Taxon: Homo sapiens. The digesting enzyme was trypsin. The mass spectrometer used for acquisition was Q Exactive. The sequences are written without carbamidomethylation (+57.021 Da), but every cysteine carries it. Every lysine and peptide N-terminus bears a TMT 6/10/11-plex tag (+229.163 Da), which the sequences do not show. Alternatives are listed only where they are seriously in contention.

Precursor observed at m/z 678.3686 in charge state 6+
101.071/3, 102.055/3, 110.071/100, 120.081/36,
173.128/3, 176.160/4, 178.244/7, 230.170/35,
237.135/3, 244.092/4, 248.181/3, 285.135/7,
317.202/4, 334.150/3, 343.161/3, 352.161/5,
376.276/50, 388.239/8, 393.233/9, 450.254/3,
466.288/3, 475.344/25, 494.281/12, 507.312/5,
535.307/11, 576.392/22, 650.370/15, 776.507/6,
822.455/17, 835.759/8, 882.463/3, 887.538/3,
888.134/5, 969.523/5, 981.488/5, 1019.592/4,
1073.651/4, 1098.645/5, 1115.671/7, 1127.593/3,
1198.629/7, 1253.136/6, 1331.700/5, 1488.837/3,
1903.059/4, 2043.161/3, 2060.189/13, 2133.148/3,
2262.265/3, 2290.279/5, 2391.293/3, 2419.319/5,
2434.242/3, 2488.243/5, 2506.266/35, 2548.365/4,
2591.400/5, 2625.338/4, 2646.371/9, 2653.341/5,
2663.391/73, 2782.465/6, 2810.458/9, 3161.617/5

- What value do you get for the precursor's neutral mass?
  The expression (m/z − 1.00728) × 6 evaluates to 4064.168 Da.

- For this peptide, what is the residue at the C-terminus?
  Lysine, i.e. K.

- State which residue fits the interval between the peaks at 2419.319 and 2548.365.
  Measured gap 129.046 versus residue mass 129.043: a match to glutamate (E).

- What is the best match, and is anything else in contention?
  GKWERPFEVKDTEEEDFHVDQVTTVK 99%

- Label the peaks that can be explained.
  376.28 [y1], 475.34 [y2], 576.39 [y3], 776.51 [y5], 1019.59 [y7], 1115.67 [b5], 1488.84 [b8], 2060.19 [b11], 2290.28 [b13], 2419.32 [b14], 2548.37 [b15], 2663.39 [b16], 2810.46 [b17], 3161.62 [b20], 887.54 [y6-NH3], 1098.65 [b5-NH3], 2043.16 [b11-NH3], 2646.37 [b16-NH3], 2782.47 [a17], 237.14 [internal HV], 244.09 [internal DQ], 285.14 [internal FH], 343.16 [internal VDQ], 352.16 [internal HVD], 101.07 [immonium Q], 102.06 [immonium E], 110.07 [immonium H], 120.08 [immonium F], 230.17 [intact tag]

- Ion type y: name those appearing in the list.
  y1, y2, y3, y5 and y7.

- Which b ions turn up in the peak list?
  b5, b8, b11, b13, b14, b15, b16, b17 and b20.